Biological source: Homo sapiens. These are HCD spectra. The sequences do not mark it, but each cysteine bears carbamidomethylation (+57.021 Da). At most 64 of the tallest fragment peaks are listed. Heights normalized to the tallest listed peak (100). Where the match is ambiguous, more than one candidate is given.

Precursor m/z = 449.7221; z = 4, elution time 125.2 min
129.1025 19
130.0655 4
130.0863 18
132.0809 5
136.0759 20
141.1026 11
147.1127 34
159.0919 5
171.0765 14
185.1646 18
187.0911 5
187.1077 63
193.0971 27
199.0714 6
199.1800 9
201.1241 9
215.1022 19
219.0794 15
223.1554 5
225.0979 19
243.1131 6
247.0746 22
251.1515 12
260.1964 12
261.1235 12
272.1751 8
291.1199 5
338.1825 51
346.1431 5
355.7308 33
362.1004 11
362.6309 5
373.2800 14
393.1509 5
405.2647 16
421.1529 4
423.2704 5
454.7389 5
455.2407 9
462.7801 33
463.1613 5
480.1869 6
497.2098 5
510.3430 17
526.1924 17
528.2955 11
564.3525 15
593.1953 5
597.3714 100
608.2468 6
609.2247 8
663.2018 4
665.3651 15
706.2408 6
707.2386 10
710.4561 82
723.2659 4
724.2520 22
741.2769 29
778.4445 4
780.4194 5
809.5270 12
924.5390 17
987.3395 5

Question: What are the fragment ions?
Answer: y1 (147.11) | y2 (260.20) | y3 (373.28) | y4 (510.34) | y5 (597.37) | y6 (710.46) | y6++ (355.73) | y7 (809.53) | y7++ (405.26) | y8 (924.54) | y8++ (462.78) | y9++ (528.30) | b5 (497.21) | b7 (741.28) | b9 (987.34) | y1-H2O (129.10) | y1-NH3 (130.09) | b2-NH3 (199.07) | b4-NH3 (393.15) | b5-NH3 (480.19) | b6-H2O (608.25) | b6-NH3 (609.22) | b7-H2O (723.27) | b7-NH3 (724.25) | b7-NH3++ (362.63) | internal-DV-CO (187.11) | internal-IS (201.12) | internal-DV (215.10) | internal-DM-CO (219.08) | internal-HL-CO (223.16) | internal-SH (225.10) | internal-DM (247.07) | internal-HL (251.15) | internal-ISH (338.18) | internal-MDV (346.14) | internal-DMD (362.10)

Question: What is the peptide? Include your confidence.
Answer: {"NTHGSEDMDVISHLIK": 0.99}